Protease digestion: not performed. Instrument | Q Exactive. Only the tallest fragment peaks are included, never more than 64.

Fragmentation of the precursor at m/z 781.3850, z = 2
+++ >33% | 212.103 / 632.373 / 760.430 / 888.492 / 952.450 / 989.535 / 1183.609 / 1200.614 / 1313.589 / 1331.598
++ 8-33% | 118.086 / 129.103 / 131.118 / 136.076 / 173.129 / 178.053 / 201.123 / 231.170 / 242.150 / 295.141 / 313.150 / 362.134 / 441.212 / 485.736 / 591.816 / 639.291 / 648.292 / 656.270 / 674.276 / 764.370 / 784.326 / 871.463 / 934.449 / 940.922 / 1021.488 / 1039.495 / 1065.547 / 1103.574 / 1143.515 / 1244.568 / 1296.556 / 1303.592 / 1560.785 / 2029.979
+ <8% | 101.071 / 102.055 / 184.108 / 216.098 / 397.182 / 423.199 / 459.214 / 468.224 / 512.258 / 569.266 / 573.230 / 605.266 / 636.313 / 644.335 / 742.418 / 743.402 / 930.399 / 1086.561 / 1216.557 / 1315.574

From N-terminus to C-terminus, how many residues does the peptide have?
14 residues.

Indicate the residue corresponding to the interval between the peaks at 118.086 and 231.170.
The separation is 113.084, consistent with leucine or isoleucine (L/I) at residue mass 113.084.

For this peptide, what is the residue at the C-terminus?
The residue is valine (V).

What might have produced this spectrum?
{"[-17.0265]-QYSPNTQQGRTSIV": 0.99}

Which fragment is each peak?
118.09 y1, 231.17 y2, 632.37 y6, 760.43 y7, 888.49 y8, 989.54 y9, 1103.57 y10, 644.34 y12²⁺, 362.13 b3, 573.23 b5, 674.28 b6, 930.40 b8, 1143.52 b10, 1244.57 b11, 1331.60 b12, 742.42 y7-H2O, 743.40 y7-NH3, 871.46 y8-NH3, 1086.56 y10-NH3, 1183.61 y11-NH3, 591.82 y11-H2O²⁺, 656.27 b6-H2O, 784.33 b7-H2O, 1313.59 b12-H2O, 173.13 internal SI-CO, 184.11 internal PN-CO, 201.12 internal SI, 212.10 internal PN, 216.10 internal NT, 295.14 internal PNT-H2O, 313.15 internal PNT, 441.21 internal PNTQ, 569.27 internal PNTQQ, 101.07 Imm-Q, 136.08 Imm-Y